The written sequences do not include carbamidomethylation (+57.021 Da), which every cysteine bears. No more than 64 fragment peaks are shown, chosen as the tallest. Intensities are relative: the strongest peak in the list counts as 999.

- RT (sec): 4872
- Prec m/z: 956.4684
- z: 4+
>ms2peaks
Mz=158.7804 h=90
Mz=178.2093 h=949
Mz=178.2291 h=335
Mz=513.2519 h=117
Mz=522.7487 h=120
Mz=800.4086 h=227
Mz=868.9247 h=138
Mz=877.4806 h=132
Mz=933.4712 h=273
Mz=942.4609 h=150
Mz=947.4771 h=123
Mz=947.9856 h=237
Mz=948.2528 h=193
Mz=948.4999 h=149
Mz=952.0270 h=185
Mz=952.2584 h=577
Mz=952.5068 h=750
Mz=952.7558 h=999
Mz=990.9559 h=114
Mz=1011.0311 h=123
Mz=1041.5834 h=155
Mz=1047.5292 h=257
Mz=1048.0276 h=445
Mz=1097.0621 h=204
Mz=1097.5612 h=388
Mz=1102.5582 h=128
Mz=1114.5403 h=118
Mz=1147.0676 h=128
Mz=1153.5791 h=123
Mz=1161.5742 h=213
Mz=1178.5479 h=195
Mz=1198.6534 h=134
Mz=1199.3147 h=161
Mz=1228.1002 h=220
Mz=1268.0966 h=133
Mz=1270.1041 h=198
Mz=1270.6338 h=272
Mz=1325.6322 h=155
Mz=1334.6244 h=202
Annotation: 513.2519 b9-H2O 2+, 933.4712 y16 2+, 942.4609 b8, 1047.5292 y18 2+, 1048.0276 y18 2+ M+1, 1097.0621 y19 2+, 1097.5612 y19 2+ M+1, 1161.5742 y20 2+, 1325.6322 y23-NH3 2+
Sequence: KEEQEVQATLESEEVDLNAGLHGNWTLENAK(gg)AR
Probability: 55%

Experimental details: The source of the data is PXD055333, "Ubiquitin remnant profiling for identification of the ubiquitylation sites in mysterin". Sample origin: Homo sapiens. Conditions of this sample: strain: HEK293T; material: cells; genotype: mysterin RING finger mutant (H4014N) overexpression; extract: K-ε-GG ubiquitin remnant peptide enrichment. Proteins were cut into peptides with trypsin. The instrument in this experiment was Orbitrap Fusion Lumos; ions were fragmented by HCD.